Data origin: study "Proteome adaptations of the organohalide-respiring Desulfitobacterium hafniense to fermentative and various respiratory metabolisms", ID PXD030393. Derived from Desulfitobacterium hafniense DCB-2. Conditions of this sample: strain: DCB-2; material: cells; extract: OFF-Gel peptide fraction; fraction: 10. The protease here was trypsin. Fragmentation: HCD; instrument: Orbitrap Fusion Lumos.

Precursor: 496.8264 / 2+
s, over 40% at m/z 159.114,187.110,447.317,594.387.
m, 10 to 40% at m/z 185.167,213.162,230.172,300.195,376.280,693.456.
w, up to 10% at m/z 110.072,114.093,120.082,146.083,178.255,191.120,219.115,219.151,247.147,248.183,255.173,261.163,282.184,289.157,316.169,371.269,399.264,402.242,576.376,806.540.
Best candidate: SVLVFAK(tmt)
Match confidence: 0.99
Mods: a TMT 6/10/11-plex tag on K7
Elemental formula: C45[13C]4H82N9[15N]O11
Precursor error: +11.4 ppm
Share of listed intensity explained: 96%
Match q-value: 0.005
Neutral mass: 991.638 Da
Residues the ladder does not order: S1-V2
Ions assigned: y1 376.280, y2 447.317, y3 594.387, y4 693.456, y5 806.540, b2 187.110, b3 300.195, b4 399.264, y3-H2O 576.376, b3-H2O 282.184, a2 159.114, a4 371.269, internal-VL-CO 185.167, internal-FA-CO 191.120, internal-VL 213.162, internal-FA 219.115, internal-VF-CO 219.151, internal-VF 247.147, immonium F 120.082, whole tag 230.172